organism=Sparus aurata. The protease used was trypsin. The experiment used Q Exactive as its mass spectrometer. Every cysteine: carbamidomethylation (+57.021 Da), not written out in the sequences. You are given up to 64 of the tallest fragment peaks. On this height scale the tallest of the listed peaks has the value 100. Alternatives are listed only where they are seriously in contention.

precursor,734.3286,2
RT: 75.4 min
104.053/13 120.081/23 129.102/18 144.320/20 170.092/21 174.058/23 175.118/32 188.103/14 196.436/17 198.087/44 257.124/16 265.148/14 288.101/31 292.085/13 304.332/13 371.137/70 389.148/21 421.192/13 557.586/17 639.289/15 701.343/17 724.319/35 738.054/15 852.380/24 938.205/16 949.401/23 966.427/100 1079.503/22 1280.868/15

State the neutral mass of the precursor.
1466.643 Da, calculated as (m/z − 1.00728) × 2.

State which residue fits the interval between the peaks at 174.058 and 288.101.
A gap of 114.043 fits asparagine (N), residue mass 114.043.

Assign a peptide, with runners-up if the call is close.
[+42.0106]-MNTLNQQYEER - 99%

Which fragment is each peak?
{"104.053": "imm M", "174.058": "b1", "175.118": "y1", "257.124": "int. QQ", "288.101": "b2", "371.137": "b3-H2O", "389.148": "b3", "639.289": "y10-NH3^2", "724.319": "y5", "852.380": "y6", "949.401": "y7-NH3", "966.427": "y7", "1079.503": "y8"}

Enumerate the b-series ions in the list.
b1, b2 and b3.

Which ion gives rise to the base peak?
The signal at m/z 966.427 is annotated y7: the last 7 residues (NQQYEER), charge 1+.